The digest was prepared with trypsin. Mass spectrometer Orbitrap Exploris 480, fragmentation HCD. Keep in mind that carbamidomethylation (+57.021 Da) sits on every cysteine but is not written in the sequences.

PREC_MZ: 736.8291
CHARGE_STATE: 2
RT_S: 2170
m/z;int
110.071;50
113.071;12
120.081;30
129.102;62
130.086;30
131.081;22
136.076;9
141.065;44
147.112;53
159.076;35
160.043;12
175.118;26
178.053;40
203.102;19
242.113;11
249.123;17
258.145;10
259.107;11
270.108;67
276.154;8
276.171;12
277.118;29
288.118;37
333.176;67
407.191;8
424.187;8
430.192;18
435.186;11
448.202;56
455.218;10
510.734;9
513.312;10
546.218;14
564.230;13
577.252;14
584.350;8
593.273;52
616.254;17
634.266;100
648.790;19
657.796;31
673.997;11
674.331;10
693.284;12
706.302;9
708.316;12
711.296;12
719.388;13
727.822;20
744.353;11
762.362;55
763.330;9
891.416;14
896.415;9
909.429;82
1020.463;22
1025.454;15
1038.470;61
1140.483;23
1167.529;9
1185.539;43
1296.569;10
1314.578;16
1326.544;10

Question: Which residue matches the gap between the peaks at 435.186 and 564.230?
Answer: gap=129.044; residue=glutamate (E); residue mass=129.043

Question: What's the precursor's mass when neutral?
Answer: Taking the proton mass 1.00728 off the m/z and then multiplying by 2 gives 1471.644 Da.

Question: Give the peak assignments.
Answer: y6+ 634.266, y8+ 909.429, b3-H2O+ 270.108, y3+ 333.176, y1-H2O+ 129.102, y9+ 1038.470, y4+ 448.202, y7+ 762.362, y1+ 147.112, y10++ 593.273, b2-H2O+ 141.065, y10+ 1185.539, b3+ 288.118, b2+ 159.076, y11++ 657.796, y1-NH3+ 130.086, imm(F) 120.081, int EF 277.118, b10+ 1140.483, a2+ 131.081, y9-H2O+ 1020.463, prec-H2O++ 727.822, y11-H2O++ 648.790, y4-H2O+ 430.192, y6-H2O+ 616.254, int EF-CO 249.123, y11+ 1314.578, b9+ 1025.454, b5-H2O+ 546.218, y8-H2O+ 891.416, b5+ 564.230, b6+ 711.296, b6-H2O+ 693.284, int FK 276.171, y12++ 708.316, int EF-H2O 259.107, y7-H2O+ 744.353, b4+ 435.186, b12+ 1326.544, y2-H2O+ 258.145, y8++ 455.218, y11-H2O+ 1296.569, y9-H2O++ 510.734, b8+ 896.415, y10-H2O+ 1167.529, y2+ 276.154, int FEF 424.187, a4+ 407.191

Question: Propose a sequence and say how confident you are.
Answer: GTEFEFKGEN[+0.9840]GEK 0.99

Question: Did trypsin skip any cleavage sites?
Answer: The number of missed sites is 1: after K7.

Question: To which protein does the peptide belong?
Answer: (rape) hypothetical protein (DARMORV10_C06P13640.1, A0A816Q6K0, Brassica napus), residues 717 to 729; the same sequence is also encoded elsewhere (other genes: 2).

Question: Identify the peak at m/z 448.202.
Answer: Peak m/z 448.202 -> y4+: the last 4 residues (NGEK), charge 1+.

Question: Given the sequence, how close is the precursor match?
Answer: The m/z should be 736.8306 in theory, so the error is -2.1 ppm.